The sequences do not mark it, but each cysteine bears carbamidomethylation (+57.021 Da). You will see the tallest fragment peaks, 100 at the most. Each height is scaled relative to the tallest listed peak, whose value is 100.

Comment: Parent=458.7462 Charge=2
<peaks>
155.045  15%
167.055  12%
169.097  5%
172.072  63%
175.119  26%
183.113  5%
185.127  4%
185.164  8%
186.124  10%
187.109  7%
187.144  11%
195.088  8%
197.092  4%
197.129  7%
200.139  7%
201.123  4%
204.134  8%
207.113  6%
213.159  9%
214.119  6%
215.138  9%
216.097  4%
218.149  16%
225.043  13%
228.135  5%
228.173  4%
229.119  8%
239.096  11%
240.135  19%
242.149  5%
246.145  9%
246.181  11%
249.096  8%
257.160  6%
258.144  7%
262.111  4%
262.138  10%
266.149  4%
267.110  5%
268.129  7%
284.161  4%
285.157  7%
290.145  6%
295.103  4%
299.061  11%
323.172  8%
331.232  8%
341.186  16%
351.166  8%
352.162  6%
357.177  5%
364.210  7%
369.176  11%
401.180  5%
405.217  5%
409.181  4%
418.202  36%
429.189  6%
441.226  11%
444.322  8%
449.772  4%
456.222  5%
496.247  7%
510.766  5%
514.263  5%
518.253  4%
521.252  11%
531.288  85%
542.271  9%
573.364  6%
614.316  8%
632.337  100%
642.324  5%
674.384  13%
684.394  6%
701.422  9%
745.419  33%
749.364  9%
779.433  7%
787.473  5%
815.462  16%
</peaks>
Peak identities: 175.12 = y1, 290.15 = y2, 418.20 = y3, 531.29 = y4, 266.15 = y4(2+), 632.34 = y5, 745.42 = y6, 172.07 = b2, 285.16 = b3, 401.18 = y3-NH3, 514.26 = y4-NH3, 364.21 = y6-H2O(2+), 155.05 = b2-NH3, 268.13 = b3-NH3, 369.18 = b4-NH3, 257.16 = a3, 187.14 = int LT-CO, 197.13 = int LT-H2O, 200.14 = int NL-CO, 215.14 = int LT, 228.14 = int NL, 242.15 = int LQ, 357.18 = int LQD
Best candidate: GNLTLQDR, 0.99
Modified residues: none; Precursor error: +0.5 ppm; Explained intensity: 51%; Protein match: Bifunctional purine biosynthesis protein PurH (purH, O67775); Location: 157-164; Taxon: Aquifex aeolicus
Probably co-isolated: VNQELIAK [z=2] - 214.12 = b2, 218.15 = y2, 331.23 = y3, 444.32 = y4, 573.36 = y5, 701.42 = y6, 815.46 = y7

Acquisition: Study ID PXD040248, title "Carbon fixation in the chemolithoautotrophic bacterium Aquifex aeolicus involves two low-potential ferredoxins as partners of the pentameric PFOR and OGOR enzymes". Sample: Aquifex aeolicus. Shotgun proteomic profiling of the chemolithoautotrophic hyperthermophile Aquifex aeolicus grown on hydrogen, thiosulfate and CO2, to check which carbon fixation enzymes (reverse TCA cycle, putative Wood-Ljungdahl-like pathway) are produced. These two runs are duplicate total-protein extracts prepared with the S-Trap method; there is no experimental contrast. The sample: strain: VF5; material: cells; medium: SME mineral medium with H2/CO2 and thiosulfate; time: late exponential phase; extract: soluble fraction. Peptides were produced with trypsin as the protease. Instrument: Q Exactive, HCD.